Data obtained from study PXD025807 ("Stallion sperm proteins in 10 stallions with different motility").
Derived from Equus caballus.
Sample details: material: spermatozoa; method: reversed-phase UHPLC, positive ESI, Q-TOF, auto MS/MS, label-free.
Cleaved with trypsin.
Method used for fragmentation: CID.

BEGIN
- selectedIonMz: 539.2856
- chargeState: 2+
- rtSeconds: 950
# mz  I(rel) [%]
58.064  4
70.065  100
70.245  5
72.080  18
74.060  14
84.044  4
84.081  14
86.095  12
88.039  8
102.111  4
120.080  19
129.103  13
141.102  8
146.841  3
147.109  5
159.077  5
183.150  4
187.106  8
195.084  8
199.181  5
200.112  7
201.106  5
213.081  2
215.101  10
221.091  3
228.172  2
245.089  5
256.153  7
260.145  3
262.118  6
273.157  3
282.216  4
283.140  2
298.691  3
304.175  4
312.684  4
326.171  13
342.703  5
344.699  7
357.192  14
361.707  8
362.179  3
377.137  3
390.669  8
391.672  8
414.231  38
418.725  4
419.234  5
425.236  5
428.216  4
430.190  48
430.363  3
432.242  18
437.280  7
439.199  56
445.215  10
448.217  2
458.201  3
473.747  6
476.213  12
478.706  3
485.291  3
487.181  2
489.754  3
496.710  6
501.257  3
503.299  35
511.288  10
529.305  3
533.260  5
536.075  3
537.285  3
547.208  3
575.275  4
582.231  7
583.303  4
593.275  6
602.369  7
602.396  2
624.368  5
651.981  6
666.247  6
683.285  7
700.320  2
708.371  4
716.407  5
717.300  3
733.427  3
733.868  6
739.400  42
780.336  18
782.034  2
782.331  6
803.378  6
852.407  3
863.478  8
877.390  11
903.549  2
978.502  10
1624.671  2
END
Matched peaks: 70.065 [imm P], 72.080 [imm V], 84.081 [imm K-NH3], 88.039 [imm D], 120.080 [imm F], 129.103 [y1-H2O], 187.106 [a2], 215.101 [b2], 357.192 [internal PMK], 432.242 [y7++], 448.217 [a4], 458.201 [b4-H2O], 476.213 [b4], 485.291 [y4-H2O], 489.754 [y8++], 503.299 [y4], 575.275 [b5], 602.369 [y5], 716.407 [y6], 803.378 [b7], 863.478 [y7], 978.502 [y8]
Ranked matches: {"VDFNVPMKK": 0.90}
Chemical formula: C49H80N12O13S
Calculated monoisotopic mass: 1076.5689 Da
Intensity explained: 36%
Bonds covered: 6 of 8
Protein: Phosphoglycerate kinase 2 (PGK2, Q8MIF7)
Position in protein: 23-31
Taxon: Equus caballus
Observed mass: 1076.557 Da
Order taken from the database: P6-M7